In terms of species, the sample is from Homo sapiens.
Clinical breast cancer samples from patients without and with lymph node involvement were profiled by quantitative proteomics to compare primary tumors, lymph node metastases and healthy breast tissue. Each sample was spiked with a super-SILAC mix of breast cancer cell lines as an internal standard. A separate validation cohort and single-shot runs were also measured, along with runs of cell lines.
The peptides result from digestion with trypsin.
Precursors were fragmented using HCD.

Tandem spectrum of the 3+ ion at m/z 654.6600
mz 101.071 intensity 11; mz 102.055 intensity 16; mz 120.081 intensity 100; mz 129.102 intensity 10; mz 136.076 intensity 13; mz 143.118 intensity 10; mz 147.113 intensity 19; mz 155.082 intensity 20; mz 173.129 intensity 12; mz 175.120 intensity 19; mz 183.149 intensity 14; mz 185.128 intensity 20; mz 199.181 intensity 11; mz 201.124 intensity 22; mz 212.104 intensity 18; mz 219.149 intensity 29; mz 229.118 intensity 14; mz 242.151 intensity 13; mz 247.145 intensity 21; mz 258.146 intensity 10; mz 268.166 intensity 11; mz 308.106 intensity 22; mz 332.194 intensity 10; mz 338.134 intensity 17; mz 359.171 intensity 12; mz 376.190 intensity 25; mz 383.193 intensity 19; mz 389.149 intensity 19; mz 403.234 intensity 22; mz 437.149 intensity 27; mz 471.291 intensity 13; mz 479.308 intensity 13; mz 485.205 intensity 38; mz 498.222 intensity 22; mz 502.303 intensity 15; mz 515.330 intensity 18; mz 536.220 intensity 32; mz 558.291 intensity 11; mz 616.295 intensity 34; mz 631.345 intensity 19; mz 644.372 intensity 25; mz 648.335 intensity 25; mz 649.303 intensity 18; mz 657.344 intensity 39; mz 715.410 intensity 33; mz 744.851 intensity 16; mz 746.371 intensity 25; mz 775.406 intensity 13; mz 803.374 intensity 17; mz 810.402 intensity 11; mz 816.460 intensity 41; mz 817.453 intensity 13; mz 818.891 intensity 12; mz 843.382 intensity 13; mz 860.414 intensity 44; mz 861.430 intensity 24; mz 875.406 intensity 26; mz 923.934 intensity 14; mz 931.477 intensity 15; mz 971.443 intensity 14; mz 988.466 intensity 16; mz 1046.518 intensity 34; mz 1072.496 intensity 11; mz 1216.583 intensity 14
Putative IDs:
1) FC(cam)EVIPGLN(deam)DTAENLLR [99%]
Mods: carbamidomethylation on C2 and deamidation on N9
Elemental formula: C85H136N22O29S
Monoisotopic mass: 1960.9564 Da
Matched intensity: 42%
From protein: Inositol-3-phosphate synthase 1 (ISYNA1, Q9NPH2)
Location: 234-250
Organism: Homo sapiens
Residues whose order the peaks leave open: F1-C2, P6-G7, N14-L16
Peak labels: 175.120 (y1), 515.330 (y4), 644.372 (y5), 715.410 (y6), 816.460 (y7), 931.477 (y8), 1046.518 (y9), 657.344 (y12^2+), 308.106 (b2), 437.149 (b3), 536.220 (b4), 649.303 (b5), 803.374 (b7), 648.335 (y12-H2O^2+), 268.166 (int(IPG)), 383.193 (int(PGLN(deam))), 389.149 (int(C(cam)EV)), 498.222 (int(PGLN(deam)D)), 102.055 (imm(E)), 120.081 (imm(F))